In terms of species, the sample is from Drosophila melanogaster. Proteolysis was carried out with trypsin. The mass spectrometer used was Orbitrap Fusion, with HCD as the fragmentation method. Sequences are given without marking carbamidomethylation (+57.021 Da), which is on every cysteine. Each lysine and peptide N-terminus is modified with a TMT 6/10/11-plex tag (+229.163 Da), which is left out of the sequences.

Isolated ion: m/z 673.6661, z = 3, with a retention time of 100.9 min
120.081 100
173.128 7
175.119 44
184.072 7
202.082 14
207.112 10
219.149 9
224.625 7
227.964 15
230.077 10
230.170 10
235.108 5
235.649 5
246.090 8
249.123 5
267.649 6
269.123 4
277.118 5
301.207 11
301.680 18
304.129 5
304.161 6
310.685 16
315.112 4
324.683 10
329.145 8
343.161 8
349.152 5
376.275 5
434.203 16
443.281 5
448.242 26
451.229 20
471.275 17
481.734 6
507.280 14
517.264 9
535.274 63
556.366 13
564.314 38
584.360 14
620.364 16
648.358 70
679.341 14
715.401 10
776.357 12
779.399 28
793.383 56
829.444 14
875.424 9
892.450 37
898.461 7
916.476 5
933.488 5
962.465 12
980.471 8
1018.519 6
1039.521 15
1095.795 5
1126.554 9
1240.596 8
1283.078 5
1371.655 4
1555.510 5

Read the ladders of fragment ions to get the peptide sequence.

The precursor m/z of 673.6661 at charge 3+ translates to a neutral mass of 2017.976 Da.

The y ladder begins at 19.018 (water plus a proton) and is read from the C-terminus:
y1 175.119: +156.101 = R
y2 304.161: +129.042 = E
y3 451.229: +147.068 = F
y4 564.314: +113.085 = L/I
y5 679.341: +115.027 = D
y6 793.383: +114.042 = N
y7 892.450: +99.067 = V
y8 1039.521: +147.071 = F
y9 1126.554: +87.033 = S
y10 1240.596: +114.042 = N
The last y ion falls 778.39 short of MH+, which corresponds to a gap that this step does not resolve

b ladder, starting at 1.007 for a proton, read from the N-terminus:
b1 301.207: +300.200 = A with the terminal +229.16
b2 448.242: +147.035 = M(+15.99)
b3 535.274: +87.032 = S
b4 648.358: +113.084 = L/I
b5 779.399: +131.041 = M
b7 980.471: +201.072 = a gap, perhaps N + S

The peptide matched here is AM(+15.99)SIMNSFVNDIFER; its mass is calculated as 2017.980 Da. The ladders do not distinguish L from I.

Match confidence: 99%
Identified fragments:
120.081  F immonium
175.119  y1
184.072  int. NS-H2O
202.082  int. NS
207.112  int. SF-CO
230.077  int. ND
230.170  tag ion
235.108  int. SF
246.090  int. MN
249.123  int. FE-CO
277.118  int. FE
301.207  b1
304.161  y2
329.145  int. VND
343.161  int. NDI
349.152  int. NSF
434.203  y3-NH3
448.242  b2
451.229  y3
471.275  b3-CH4SO
507.280  a3
517.264  b3-H2O
535.274  b3
564.314  y4
584.360  b4-CH4SO
620.364  a4
648.358  b4
679.341  y5
715.401  b5-CH4SO
776.357  y6-NH3
779.399  b5
793.383  y6
829.444  b6-CH4SO
875.424  b6-H2O
892.450  y7
916.476  b7-CH4SO
962.465  b7-H2O
980.471  b7
1039.521  y8
1126.554  y9
1240.596  y10